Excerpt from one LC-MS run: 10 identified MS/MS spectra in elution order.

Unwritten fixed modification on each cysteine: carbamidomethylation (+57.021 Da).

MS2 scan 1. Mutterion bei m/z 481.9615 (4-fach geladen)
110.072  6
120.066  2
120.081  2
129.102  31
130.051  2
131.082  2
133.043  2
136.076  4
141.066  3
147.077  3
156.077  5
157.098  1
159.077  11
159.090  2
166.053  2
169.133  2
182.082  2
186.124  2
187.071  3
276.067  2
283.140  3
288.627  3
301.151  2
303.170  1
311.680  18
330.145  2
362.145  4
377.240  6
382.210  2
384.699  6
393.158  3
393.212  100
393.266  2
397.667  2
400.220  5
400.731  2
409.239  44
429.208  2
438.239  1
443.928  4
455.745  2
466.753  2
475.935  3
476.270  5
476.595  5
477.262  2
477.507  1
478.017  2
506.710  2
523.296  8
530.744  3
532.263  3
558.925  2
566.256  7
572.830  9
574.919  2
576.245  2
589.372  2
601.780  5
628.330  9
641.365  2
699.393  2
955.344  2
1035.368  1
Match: DSKNMM[Oxidation]AACDPRHGRY - good
Bond coverage: 8 of 15; Order not fixed by the main ion series: D1-S2, K3-M5, C9-D10, P11-R12, H13-R15
Fragment matches:
110.072  6 (imm H)
120.066  2 (none)
120.081  2 (none)
129.102  31 (none)
130.051  2 (none)
131.082  2 (none)
133.043  2 (imm C(cam))
136.076  4 (imm Y)
141.066  3 (none)
147.077  3 (none)
156.077  5 (none)
157.098  1 (none)
159.077  11 (none)
159.090  2 (none)
166.053  2 (none)
169.133  2 (none)
182.082  2 (y1)
186.124  2 (none)
187.071  3 (none)
276.067  2 (none)
283.140  3 (none)
288.627  3 (b5^2)
301.151  2 (none)
303.170  1 (a3)
311.680  18 (none)
330.145  2 (none)
362.145  4 (b6^2)
377.240  6 (none)
382.210  2 (none)
384.699  6 (y6-NH3^2)
393.158  3 (none)
393.212  100 (y6^2)
393.266  2 (none)
397.667  2 (b7^2)
400.220  5 (none)
400.731  2 (none)
409.239  44 (none)
429.208  2 (none)
438.239  1 (none)
443.928  4 (none)
455.745  2 (none)
466.753  2 (none)
475.935  3 (none)
476.270  5 (none)
476.595  5 (none)
477.262  2 (none)
477.507  1 (none)
478.017  2 (none)
506.710  2 (none)
523.296  8 (none)
530.744  3 (y8^2)
532.263  3 (y4)
558.925  2 (none)
566.256  7 (y9^2)
572.830  9 (none)
574.919  2 (y14^3)
576.245  2 (b5)
589.372  2 (none)
601.780  5 (y10^2)
628.330  9 (none)
641.365  2 (none)
699.393  2 (none)
955.344  2 (none)
1035.368  1 (none)

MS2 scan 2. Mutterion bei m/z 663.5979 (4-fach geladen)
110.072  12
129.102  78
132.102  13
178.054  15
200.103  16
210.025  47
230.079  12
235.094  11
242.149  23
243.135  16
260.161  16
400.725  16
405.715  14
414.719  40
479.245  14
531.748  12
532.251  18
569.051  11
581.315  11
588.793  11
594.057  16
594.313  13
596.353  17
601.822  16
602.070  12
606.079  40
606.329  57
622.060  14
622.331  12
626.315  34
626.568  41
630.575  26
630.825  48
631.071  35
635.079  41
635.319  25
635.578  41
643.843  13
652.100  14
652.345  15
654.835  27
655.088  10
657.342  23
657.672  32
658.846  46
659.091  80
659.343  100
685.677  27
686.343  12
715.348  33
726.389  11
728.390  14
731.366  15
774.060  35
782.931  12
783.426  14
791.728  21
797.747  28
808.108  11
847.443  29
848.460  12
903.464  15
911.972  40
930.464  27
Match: NDSRNKIEELQQRKEADHKAQL isolated at M+1 - firm
Bond coverage: 11 of 21; Order not fixed by the main ion series: N1-D2, S3-K6, Q11-D17
Fragment matches:
110.072  12 (imm H)
129.102  78 (none)
132.102  13 (y1)
178.054  15 (none)
200.103  16 (none)
210.025  47 (none)
230.079  12 (b2)
235.094  11 (none)
242.149  23 (y2-H2O)
243.135  16 (y2-NH3)
260.161  16 (y2)
400.725  16 (none)
405.715  14 (b7-H2O^2)
414.719  40 (b7^2)
479.245  14 (b8^2)
531.748  12 (none)
532.251  18 (none)
569.051  11 (none)
581.315  11 (none)
588.793  11 (none)
594.057  16 (none)
594.313  13 (none)
596.353  17 (y5)
601.822  16 (none)
602.070  12 (none)
606.079  40 (y20^4)
606.329  57 (y20^4 13C)
622.060  14 (none)
622.331  12 (none)
626.315  34 (none)
626.568  41 (none)
630.575  26 (none)
630.825  48 (none)
631.071  35 (none)
635.079  41 (none)
635.319  25 (none)
635.578  41 (none)
643.843  13 (none)
652.100  14 (none)
652.345  15 (none)
654.835  27 (none)
655.088  10 (none)
657.342  23 (none)
657.672  32 (none)
658.846  46 (parent-H2O^4)
659.091  80 (parent-NH3^4)
659.343  100 (parent-NH3^4 13C)
685.677  27 (b17^3)
686.343  12 (none)
715.348  33 (b6)
726.389  11 (y12^2)
728.390  14 (none)
731.366  15 (b18^3)
774.060  35 (b19^3)
782.931  12 (y13^2)
783.426  14 (y13^2 13C)
791.728  21 (none)
797.747  28 (b20^3)
808.108  11 (none)
847.443  29 (y14^2)
848.460  12 (none)
903.464  15 (y15-NH3^2)
911.972  40 (y15^2)
930.464  27 (none)

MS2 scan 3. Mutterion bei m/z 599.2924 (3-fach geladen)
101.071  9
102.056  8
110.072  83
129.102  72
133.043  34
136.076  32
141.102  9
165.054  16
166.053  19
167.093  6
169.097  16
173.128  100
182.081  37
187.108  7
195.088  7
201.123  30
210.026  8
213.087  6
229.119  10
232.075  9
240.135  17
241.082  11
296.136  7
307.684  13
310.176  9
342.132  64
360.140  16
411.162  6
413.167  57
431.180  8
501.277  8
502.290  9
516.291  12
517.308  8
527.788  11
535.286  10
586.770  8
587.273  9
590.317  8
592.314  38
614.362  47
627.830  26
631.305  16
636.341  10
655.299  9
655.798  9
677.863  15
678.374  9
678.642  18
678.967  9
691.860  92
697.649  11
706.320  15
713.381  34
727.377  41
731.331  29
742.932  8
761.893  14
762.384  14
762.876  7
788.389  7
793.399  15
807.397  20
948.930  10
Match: SRQLRDQAVEAQACY isolated at M+1 - firm
Bond coverage: 7 of 14; Order not fixed by the main ion series: S1-L4, R5-V9
Fragment matches:
101.071  9 (imm Q)
102.056  8 (imm E)
110.072  83 (none)
129.102  72 (none)
133.043  34 (imm C(cam))
136.076  32 (imm Y)
141.102  9 (none)
165.054  16 (none)
166.053  19 (none)
167.093  6 (none)
169.097  16 (none)
173.128  100 (none)
182.081  37 (y1)
187.108  7 (none)
195.088  7 (none)
201.123  30 (none)
210.026  8 (none)
213.087  6 (none)
229.119  10 (none)
232.075  9 (none)
240.135  17 (none)
241.082  11 (none)
296.136  7 (none)
307.684  13 (none)
310.176  9 (none)
342.132  64 (none)
360.140  16 (none)
411.162  6 (none)
413.167  57 (none)
431.180  8 (none)
501.277  8 (none)
502.290  9 (none)
516.291  12 (none)
517.308  8 (none)
527.788  11 (b9^2)
535.286  10 (none)
586.770  8 (none)
587.273  9 (none)
590.317  8 (none)
592.314  38 (b10^2)
614.362  47 (none)
627.830  26 (b11^2)
631.305  16 (none)
636.341  10 (none)
655.299  9 (none)
655.798  9 (y11^2)
677.863  15 (none)
678.374  9 (none)
678.642  18 (none)
678.967  9 (none)
691.860  92 (b12^2)
697.649  11 (none)
706.320  15 (none)
713.381  34 (none)
727.377  41 (b13^2)
731.331  29 (none)
742.932  8 (none)
761.893  14 (none)
762.384  14 (none)
762.876  7 (none)
788.389  7 (none)
793.399  15 (none)
807.397  20 (b14^2)
948.930  10 (none)

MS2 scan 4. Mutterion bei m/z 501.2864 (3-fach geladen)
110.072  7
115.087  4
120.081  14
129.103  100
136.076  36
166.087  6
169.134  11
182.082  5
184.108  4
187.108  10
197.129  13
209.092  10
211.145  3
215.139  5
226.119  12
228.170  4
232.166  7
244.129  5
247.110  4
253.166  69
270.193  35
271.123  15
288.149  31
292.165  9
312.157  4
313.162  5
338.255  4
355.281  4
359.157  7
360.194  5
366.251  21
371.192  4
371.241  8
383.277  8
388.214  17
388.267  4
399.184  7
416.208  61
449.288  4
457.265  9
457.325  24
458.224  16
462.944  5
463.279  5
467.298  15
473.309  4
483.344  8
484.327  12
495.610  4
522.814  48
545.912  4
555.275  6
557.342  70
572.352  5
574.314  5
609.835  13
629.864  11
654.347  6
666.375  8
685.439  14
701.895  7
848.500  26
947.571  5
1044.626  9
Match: DKDVPVYKPRTLA - firm
Bond coverage: 8 of 12; Order not fixed by the main ion series: P9-A13
Fragment matches:
110.072  7 (none)
115.087  4 (none)
120.081  14 (none)
129.103  100 (none)
136.076  36 (imm Y)
166.087  6 (none)
169.134  11 (none)
182.082  5 (none)
184.108  4 (none)
187.108  10 (none)
197.129  13 (none)
209.092  10 (none)
211.145  3 (none)
215.139  5 (none)
226.119  12 (b2-H2O)
228.170  4 (none)
232.166  7 (none)
244.129  5 (b2)
247.110  4 (none)
253.166  69 (none)
270.193  35 (none)
271.123  15 (none)
288.149  31 (none)
292.165  9 (none)
312.157  4 (internal DVP)
313.162  5 (none)
338.255  4 (none)
355.281  4 (none)
359.157  7 (b3)
360.194  5 (internal PVY)
366.251  21 (none)
371.192  4 (none)
371.241  8 (internal RTL)
383.277  8 (none)
388.214  17 (none)
388.267  4 (none)
399.184  7 (none)
416.208  61 (none)
449.288  4 (none)
457.265  9 (none)
457.325  24 (none)
458.224  16 (b4)
462.944  5 (y12^3)
463.279  5 (y12^3 13C)
467.298  15 (none)
473.309  4 (none)
483.344  8 (none)
484.327  12 (none)
495.610  4 (parent-NH3^3)
522.814  48 (y9^2)
545.912  4 (none)
555.275  6 (b5)
557.342  70 (y5)
572.352  5 (y10^2)
574.314  5 (none)
609.835  13 (none)
629.864  11 (y11^2)
654.347  6 (b6)
666.375  8 (none)
685.439  14 (y6)
701.895  7 (none)
848.500  26 (y7)
947.571  5 (y8)
1044.626  9 (y9)

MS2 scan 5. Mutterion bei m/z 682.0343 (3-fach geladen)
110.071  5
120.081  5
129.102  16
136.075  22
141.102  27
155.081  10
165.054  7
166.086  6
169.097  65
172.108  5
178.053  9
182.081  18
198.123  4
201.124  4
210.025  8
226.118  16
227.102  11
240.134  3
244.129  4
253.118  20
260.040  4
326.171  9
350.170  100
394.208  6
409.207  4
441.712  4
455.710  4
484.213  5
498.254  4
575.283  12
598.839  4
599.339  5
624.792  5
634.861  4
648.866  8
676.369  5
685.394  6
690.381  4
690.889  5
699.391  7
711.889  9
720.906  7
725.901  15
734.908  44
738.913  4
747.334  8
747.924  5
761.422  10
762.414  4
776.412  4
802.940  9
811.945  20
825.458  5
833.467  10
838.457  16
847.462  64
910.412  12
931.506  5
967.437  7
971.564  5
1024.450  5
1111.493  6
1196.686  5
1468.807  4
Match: RKALSEKSAPEVTAPGAPAY isolated at M+1 - firm
Bond coverage: 9 of 19; Order not fixed by the main ion series: R1-E6, K7-A9, P10-V12, P15-G16
Fragment matches:
110.071  5 (none)
120.081  5 (none)
129.102  16 (none)
136.075  22 (imm Y)
141.102  27 (internal AP-CO)
155.081  10 (internal PG)
165.054  7 (none)
166.086  6 (none)
169.097  65 (internal AP)
172.108  5 (none)
178.053  9 (none)
182.081  18 (y1)
198.123  4 (none)
201.124  4 (internal LS)
210.025  8 (none)
226.118  16 (internal APG)
227.102  11 (internal PE)
240.134  3 (internal APA)
244.129  4 (none)
253.118  20 (y2)
260.040  4 (none)
326.171  9 (internal PEV)
350.170  100 (y3)
394.208  6 (internal PGAPA)
409.207  4 (none)
441.712  4 (none)
455.710  4 (none)
484.213  5 (none)
498.254  4 (internal PEVTA)
575.283  12 (y6)
598.839  4 (none)
599.339  5 (none)
624.792  5 (none)
634.861  4 (none)
648.866  8 (b12^2)
676.369  5 (none)
685.394  6 (b6)
690.381  4 (b13-H2O^2)
690.889  5 (none)
699.391  7 (b13^2)
711.889  9 (none)
720.906  7 (none)
725.901  15 (b14-H2O^2)
734.908  44 (b14^2)
738.913  4 (none)
747.334  8 (none)
747.924  5 (none)
761.422  10 (none)
762.414  4 (none)
776.412  4 (none)
802.940  9 (b16-H2O^2)
811.945  20 (b16^2)
825.458  5 (none)
833.467  10 (none)
838.457  16 (b17-H2O^2)
847.462  64 (b17^2)
910.412  12 (none)
931.506  5 (b19^2)
967.437  7 (none)
971.564  5 (b9)
1024.450  5 (none)
1111.493  6 (none)
1196.686  5 (none)
1468.807  4 (b14)

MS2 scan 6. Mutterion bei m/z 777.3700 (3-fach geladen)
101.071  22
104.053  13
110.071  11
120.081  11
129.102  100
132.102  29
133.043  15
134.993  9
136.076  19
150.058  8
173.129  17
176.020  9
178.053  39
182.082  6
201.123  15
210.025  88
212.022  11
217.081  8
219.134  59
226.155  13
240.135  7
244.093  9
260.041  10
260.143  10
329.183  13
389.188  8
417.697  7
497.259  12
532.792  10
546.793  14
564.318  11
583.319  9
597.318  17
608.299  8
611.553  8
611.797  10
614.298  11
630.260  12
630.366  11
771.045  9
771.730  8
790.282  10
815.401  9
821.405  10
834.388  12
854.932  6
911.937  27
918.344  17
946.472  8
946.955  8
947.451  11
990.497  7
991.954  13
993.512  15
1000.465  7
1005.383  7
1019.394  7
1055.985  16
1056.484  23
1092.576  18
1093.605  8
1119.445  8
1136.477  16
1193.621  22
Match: MKEKIFSEVTPKCEDCQSL isolated at M+1 - firm
Bond coverage: 10 of 18; Order not fixed by the main ion series: M1-K2, K4-I5, F6-E8, P11-D15
Fragment matches:
101.071  22 (imm Q)
104.053  13 (imm M)
110.071  11 (none)
120.081  11 (imm F)
129.102  100 (none)
132.102  29 (y1)
133.043  15 (imm C(cam))
134.993  9 (none)
136.076  19 (none)
150.058  8 (none)
173.129  17 (none)
176.020  9 (none)
178.053  39 (none)
182.082  6 (none)
201.123  15 (y2-H2O)
210.025  88 (none)
212.022  11 (none)
217.081  8 (none)
219.134  59 (y2)
226.155  13 (none)
240.135  7 (none)
244.093  9 (none)
260.041  10 (none)
260.143  10 (b2)
329.183  13 (y3-H2O)
389.188  8 (b3)
417.697  7 (none)
497.259  12 (b8^2)
532.792  10 (none)
546.793  14 (b9^2)
564.318  11 (none)
583.319  9 (none)
597.318  17 (b10^2)
608.299  8 (none)
611.553  8 (none)
611.797  10 (none)
614.298  11 (none)
630.260  12 (internal PKCED)
630.366  11 (b5)
771.045  9 (none)
771.730  8 (none)
790.282  10 (internal PKCEDC)
815.401  9 (none)
821.405  10 (none)
834.388  12 (none)
854.932  6 (none)
911.937  27 (b15^2)
918.344  17 (none)
946.472  8 (none)
946.955  8 (none)
947.451  11 (none)
990.497  7 (none)
991.954  13 (b16^2)
993.512  15 (b8)
1000.465  7 (none)
1005.383  7 (none)
1019.394  7 (none)
1055.985  16 (b17^2)
1056.484  23 (b17^2 13C)
1092.576  18 (b9)
1093.605  8 (none)
1119.445  8 (y9-NH3)
1136.477  16 (y9)
1193.621  22 (b10)

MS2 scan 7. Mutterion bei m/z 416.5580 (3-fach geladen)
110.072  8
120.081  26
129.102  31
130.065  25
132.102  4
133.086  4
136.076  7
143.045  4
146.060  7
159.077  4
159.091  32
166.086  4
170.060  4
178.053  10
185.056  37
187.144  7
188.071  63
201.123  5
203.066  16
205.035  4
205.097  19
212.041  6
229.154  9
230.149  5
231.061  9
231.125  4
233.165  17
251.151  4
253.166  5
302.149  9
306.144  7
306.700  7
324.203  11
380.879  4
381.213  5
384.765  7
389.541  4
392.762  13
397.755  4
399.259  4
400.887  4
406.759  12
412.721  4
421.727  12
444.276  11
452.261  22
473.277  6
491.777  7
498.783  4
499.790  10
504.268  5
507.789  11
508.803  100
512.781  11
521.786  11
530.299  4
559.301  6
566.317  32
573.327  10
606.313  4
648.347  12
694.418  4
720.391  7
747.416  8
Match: DDIRVSRVTW isolated at M+1 - firm
Bond coverage: 8 of 9; Order not fixed by the main ion series: S6-R7
Fragment matches:
110.072  8 (none)
120.081  26 (none)
129.102  31 (none)
130.065  25 (none)
132.102  4 (none)
133.086  4 (none)
136.076  7 (none)
143.045  4 (none)
146.060  7 (none)
159.077  4 (none)
159.091  32 (imm W)
166.086  4 (none)
170.060  4 (none)
178.053  10 (none)
185.056  37 (none)
187.144  7 (none)
188.071  63 (none)
201.123  5 (none)
203.066  16 (a2)
205.035  4 (none)
205.097  19 (y1)
212.041  6 (none)
229.154  9 (none)
230.149  5 (none)
231.061  9 (b2)
231.125  4 (none)
233.165  17 (none)
251.151  4 (none)
253.166  5 (none)
302.149  9 (none)
306.144  7 (y2)
306.700  7 (none)
324.203  11 (none)
380.879  4 (none)
381.213  5 (none)
384.765  7 (none)
389.541  4 (none)
392.762  13 (none)
397.755  4 (none)
399.259  4 (none)
400.887  4 (none)
406.759  12 (none)
412.721  4 (b7-H2O^2)
421.727  12 (b7^2)
444.276  11 (none)
452.261  22 (y7^2)
473.277  6 (none)
491.777  7 (none)
498.783  4 (none)
499.790  10 (none)
504.268  5 (none)
507.789  11 (none)
508.803  100 (y8^2)
512.781  11 (b9-H2O^2)
521.786  11 (b9^2)
530.299  4 (none)
559.301  6 (none)
566.317  32 (y9^2)
573.327  10 (none)
606.313  4 (none)
648.347  12 (y5)
694.418  4 (none)
720.391  7 (none)
747.416  8 (y6)

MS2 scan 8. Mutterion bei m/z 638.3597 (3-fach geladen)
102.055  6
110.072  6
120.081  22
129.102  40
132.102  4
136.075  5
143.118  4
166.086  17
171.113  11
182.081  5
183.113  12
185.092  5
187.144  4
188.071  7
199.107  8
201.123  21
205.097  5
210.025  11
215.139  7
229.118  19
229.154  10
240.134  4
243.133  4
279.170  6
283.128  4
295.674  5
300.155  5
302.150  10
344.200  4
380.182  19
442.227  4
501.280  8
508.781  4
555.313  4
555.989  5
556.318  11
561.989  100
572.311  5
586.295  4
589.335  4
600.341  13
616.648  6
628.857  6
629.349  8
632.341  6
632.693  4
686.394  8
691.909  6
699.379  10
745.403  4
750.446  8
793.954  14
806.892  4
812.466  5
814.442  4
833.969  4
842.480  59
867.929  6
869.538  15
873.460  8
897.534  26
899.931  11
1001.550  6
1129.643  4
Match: LDPSKEIKKQIRSSPW isolated at M+1 - firm
Bond coverage: 10 of 15; Order not fixed by the main ion series: L1-D2, E6-I7, I11-S14
Fragment matches:
102.055  6 (imm E)
110.072  6 (none)
120.081  22 (none)
129.102  40 (none)
132.102  4 (none)
136.075  5 (none)
143.118  4 (none)
166.086  17 (none)
171.113  11 (none)
182.081  5 (none)
183.113  12 (none)
185.092  5 (none)
187.144  4 (none)
188.071  7 (none)
199.107  8 (none)
201.123  21 (a2)
205.097  5 (y1)
210.025  11 (none)
215.139  7 (none)
229.118  19 (b2)
229.154  10 (none)
240.134  4 (none)
243.133  4 (none)
279.170  6 (none)
283.128  4 (none)
295.674  5 (none)
300.155  5 (none)
302.150  10 (y2)
344.200  4 (none)
380.182  19 (none)
442.227  4 (internal PSKE)
501.280  8 (y8^2)
508.781  4 (none)
555.313  4 (internal PSKEI)
555.989  5 (none)
556.318  11 (y9-H2O^2)
561.989  100 (y14^3)
572.311  5 (none)
586.295  4 (none)
589.335  4 (none)
600.341  13 (none)
616.648  6 (none)
628.857  6 (none)
629.349  8 (none)
632.341  6 (none)
632.693  4 (none)
686.394  8 (y11^2)
691.909  6 (none)
699.379  10 (none)
745.403  4 (y6)
750.446  8 (y12^2)
793.954  14 (y13^2)
806.892  4 (none)
812.466  5 (none)
814.442  4 (none)
833.969  4 (y14-NH3^2)
842.480  59 (y14^2)
867.929  6 (none)
869.538  15 (none)
873.460  8 (y7)
897.534  26 (none)
899.931  11 (none)
1001.550  6 (y8)
1129.643  4 (y9)

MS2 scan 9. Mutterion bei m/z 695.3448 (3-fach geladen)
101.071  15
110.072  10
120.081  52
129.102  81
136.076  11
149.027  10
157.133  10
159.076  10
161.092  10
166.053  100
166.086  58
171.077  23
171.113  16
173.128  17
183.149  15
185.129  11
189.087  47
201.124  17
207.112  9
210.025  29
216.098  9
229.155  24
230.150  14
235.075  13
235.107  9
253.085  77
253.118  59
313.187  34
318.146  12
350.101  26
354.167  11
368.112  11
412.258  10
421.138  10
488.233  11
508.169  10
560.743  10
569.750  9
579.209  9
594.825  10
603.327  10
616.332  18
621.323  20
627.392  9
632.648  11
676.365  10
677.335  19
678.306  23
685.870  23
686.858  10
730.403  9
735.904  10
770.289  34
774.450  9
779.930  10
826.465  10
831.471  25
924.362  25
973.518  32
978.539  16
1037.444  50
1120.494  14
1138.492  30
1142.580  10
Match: KTEEKPIFSLNTVASADSM[Oxidation] - firm
Bond coverage: 8 of 18; Order not fixed by the main ion series: K1-T2, P6-I7, F8-A14, S15-A16
Fragment matches:
101.071  15 (none)
110.072  10 (none)
120.081  52 (imm F)
129.102  81 (none)
136.076  11 (none)
149.027  10 (none)
157.133  10 (none)
159.076  10 (none)
161.092  10 (none)
166.053  100 (y1)
166.086  58 (none)
171.077  23 (none)
171.113  16 (none)
173.128  17 (none)
183.149  15 (none)
185.129  11 (none)
189.087  47 (y2-CH4SO)
201.124  17 (none)
207.112  9 (none)
210.025  29 (none)
216.098  9 (none)
229.155  24 (none)
230.150  14 (b2)
235.075  13 (y2-H2O)
235.107  9 (none)
253.085  77 (y2)
253.118  59 (none)
313.187  34 (none)
318.146  12 (none)
350.101  26 (y3-H2O)
354.167  11 (none)
368.112  11 (y3)
412.258  10 (none)
421.138  10 (y4-H2O)
488.233  11 (b4)
508.169  10 (y5-H2O)
560.743  10 (none)
569.750  9 (none)
579.209  9 (y6-H2O)
594.825  10 (none)
603.327  10 (none)
616.332  18 (b5)
621.323  20 (none)
627.392  9 (none)
632.648  11 (none)
676.365  10 (none)
677.335  19 (none)
678.306  23 (none)
685.870  23 (b12-H2O^2)
686.858  10 (none)
730.403  9 (none)
735.904  10 (none)
770.289  34 (none)
774.450  9 (none)
779.930  10 (b14^2)
826.465  10 (b7)
831.471  25 (none)
924.362  25 (none)
973.518  32 (none)
978.539  16 (none)
1037.444  50 (none)
1120.494  14 (none)
1138.492  30 (none)
1142.580  10 (none)

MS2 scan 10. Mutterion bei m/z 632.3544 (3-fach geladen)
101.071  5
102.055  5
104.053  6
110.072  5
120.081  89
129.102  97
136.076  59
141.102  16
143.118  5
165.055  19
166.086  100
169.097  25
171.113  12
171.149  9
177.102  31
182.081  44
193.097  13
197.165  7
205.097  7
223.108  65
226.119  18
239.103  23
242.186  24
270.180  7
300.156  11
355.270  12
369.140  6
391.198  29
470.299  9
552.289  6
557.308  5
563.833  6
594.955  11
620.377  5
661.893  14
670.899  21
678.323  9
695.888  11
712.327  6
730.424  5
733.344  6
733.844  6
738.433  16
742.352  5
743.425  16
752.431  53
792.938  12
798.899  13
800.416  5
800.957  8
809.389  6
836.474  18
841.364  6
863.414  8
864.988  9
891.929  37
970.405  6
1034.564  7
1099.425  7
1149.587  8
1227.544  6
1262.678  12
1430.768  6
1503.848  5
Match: IKIDGKVRTDITYPAGF isolated at M+1 - firm
Bond coverage: 10 of 16; Order not fixed by the main ion series: I1-K2, G5-D10
Fragment matches:
101.071  5 (none)
102.055  5 (none)
104.053  6 (none)
110.072  5 (none)
120.081  89 (imm F)
129.102  97 (none)
136.076  59 (imm Y)
141.102  16 (internal PA-CO)
143.118  5 (none)
165.055  19 (none)
166.086  100 (y1)
169.097  25 (internal PA)
171.113  12 (none)
171.149  9 (none)
177.102  31 (none)
182.081  44 (none)
193.097  13 (none)
197.165  7 (none)
205.097  7 (y2-H2O)
223.108  65 (y2)
226.119  18 (internal PAG)
239.103  23 (none)
242.186  24 (b2)
270.180  7 (none)
300.156  11 (none)
355.270  12 (b3)
369.140  6 (none)
391.198  29 (y4)
470.299  9 (b4)
552.289  6 (none)
557.308  5 (none)
563.833  6 (b10^2)
594.955  11 (none)
620.377  5 (b11^2)
661.893  14 (b12-H2O^2)
670.899  21 (b12^2)
678.323  9 (none)
695.888  11 (none)
712.327  6 (none)
730.424  5 (none)
733.344  6 (none)
733.844  6 (none)
738.433  16 (none)
742.352  5 (none)
743.425  16 (b13-H2O^2)
752.431  53 (b13^2)
792.938  12 (none)
798.899  13 (none)
800.416  5 (none)
800.957  8 (b14^2)
809.389  6 (none)
836.474  18 (b15^2)
841.364  6 (none)
863.414  8 (none)
864.988  9 (b16^2)
891.929  37 (none)
970.405  6 (none)
1034.564  7 (none)
1099.425  7 (none)
1149.587  8 (none)
1227.544  6 (none)
1262.678  12 (none)
1430.768  6 (none)
1503.848  5 (b13)

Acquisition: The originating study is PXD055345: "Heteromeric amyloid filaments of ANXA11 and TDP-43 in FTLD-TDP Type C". Biological source: Homo sapiens. The protein sample was treated with chymotrypsin for digestion. Instrument: Q Exactive Plus (fragmentation by HCD).